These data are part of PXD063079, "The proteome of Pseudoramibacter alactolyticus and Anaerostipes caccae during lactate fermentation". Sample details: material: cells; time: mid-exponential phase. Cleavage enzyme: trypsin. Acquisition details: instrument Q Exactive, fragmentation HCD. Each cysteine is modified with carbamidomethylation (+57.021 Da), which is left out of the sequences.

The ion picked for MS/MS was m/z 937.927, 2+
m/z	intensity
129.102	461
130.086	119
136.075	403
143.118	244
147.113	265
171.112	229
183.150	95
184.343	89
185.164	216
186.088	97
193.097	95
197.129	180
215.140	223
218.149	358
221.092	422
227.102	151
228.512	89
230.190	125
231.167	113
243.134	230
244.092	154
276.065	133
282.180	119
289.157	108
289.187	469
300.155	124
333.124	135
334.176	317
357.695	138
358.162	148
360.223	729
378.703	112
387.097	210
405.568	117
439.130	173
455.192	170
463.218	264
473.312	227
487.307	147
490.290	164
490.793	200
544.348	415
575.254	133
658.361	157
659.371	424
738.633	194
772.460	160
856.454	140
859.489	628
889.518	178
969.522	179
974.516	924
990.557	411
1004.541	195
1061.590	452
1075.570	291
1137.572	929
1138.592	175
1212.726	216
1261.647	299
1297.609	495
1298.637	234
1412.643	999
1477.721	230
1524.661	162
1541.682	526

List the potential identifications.
YGIEDCYDSLDALAAAK - 99%

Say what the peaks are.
{"129.10": "y1-H2O", "130.09": "y1-NH3", "136.08": "Imm-Y", "143.12": "internal GI-CO", "147.11": "y1", "171.11": "internal GI", "193.10": "a2", "215.14": "internal IE-CO", "218.15": "y2", "221.09": "b2", "243.13": "internal IE", "276.07": "internal DC", "289.19": "y3", "300.16": "internal GIE", "334.18": "b3", "358.16": "internal IED", "360.22": "y4", "439.13": "internal DCY", "463.22": "b4", "473.31": "y5", "544.35": "y6", "659.37": "y7", "772.46": "y8", "859.49": "y9", "974.52": "y10", "1137.57": "y11", "1297.61": "y12", "1412.64": "y13", "1524.66": "y14-NH3", "1541.68": "y14"}

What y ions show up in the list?
y1, y2, y3, y4, y5, y6, y7, y8, y9, y10, y11, y12, y13 and y14.

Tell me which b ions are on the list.
b2, b3 and b4.

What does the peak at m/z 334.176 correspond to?
That's b3 at m/z 334.176, in other words the first 3 residues (YGI), charge 1+.